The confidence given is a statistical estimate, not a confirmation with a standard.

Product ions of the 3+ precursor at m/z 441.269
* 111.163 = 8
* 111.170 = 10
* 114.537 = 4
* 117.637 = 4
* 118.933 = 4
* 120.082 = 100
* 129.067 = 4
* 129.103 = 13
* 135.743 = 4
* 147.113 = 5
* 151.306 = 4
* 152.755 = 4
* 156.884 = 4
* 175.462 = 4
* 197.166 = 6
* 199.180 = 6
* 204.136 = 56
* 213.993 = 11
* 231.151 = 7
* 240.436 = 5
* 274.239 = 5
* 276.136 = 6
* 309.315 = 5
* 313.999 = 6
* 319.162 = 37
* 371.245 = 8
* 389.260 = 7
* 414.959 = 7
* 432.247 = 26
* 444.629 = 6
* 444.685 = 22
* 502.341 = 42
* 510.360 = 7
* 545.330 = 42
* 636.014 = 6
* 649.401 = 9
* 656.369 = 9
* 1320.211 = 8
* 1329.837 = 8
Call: KLFIFQLIDGK
Confidence: 0.99
Elemental formula: C65H104N14O15
From protein: Gamma-tubulin complex component 5 (TUBGCP5, Q96RT8)
Position in protein: 283-293
Neutral mass: 1320.785 Da
Stretches of unproven order: K1-F3, F5-Q6
Assignments:
147.113  y1
204.136  y2
319.162  y3
432.247  y4
545.330  y5
389.260  b3
502.341  b4
129.103  y1-H2O
656.369  y6-NH3
371.245  b3-H2O
276.136  int(FQ)
120.082  imm. F

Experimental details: This sample is of Homo sapiens origin. Proteins were subjected to digestion with trypsin. The data were collected using HCD fragmentation.